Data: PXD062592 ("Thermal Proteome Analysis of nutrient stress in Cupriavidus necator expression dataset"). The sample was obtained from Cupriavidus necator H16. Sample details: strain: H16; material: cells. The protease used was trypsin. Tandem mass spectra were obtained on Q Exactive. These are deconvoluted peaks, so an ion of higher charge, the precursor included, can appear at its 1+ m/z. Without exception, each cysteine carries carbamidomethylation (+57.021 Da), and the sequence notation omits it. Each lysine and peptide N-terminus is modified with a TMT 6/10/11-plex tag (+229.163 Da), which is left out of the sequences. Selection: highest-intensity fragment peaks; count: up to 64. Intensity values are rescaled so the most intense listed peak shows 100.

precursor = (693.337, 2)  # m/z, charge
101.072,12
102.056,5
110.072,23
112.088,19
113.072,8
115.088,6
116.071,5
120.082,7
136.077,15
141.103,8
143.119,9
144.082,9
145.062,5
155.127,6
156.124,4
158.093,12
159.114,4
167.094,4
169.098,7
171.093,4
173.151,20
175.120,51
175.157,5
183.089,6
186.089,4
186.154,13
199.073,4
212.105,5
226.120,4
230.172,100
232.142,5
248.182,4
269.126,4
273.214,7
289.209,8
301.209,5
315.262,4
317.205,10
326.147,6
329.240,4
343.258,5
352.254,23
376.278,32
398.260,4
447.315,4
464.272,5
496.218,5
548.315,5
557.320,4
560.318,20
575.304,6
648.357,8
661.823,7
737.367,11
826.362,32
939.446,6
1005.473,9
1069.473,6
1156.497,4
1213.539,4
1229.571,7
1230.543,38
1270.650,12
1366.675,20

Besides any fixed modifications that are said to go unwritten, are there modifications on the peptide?
No modification to report.

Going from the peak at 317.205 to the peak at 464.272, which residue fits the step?
Observed difference: 147.067. Matching residue: phenylalanine (F). Residue mass: 147.068.

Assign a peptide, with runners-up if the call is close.
SFSCDLSGQR - firm, 99%

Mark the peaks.
101.072 = Q immonium, 112.088 = R-17 immonium, 120.082 = F immonium, 158.093 = y1-17, 175.120 = y1, 230.172 = intact tag, 289.209 = a1, 317.205 = b1, 464.272 = b2, 560.318 = y5, 826.362 = b5, 939.446 = b6, 1069.473 = y9

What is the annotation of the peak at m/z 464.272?
Peak at m/z 464.272, assigned b2: the first 2 residues (SF), charge 1+.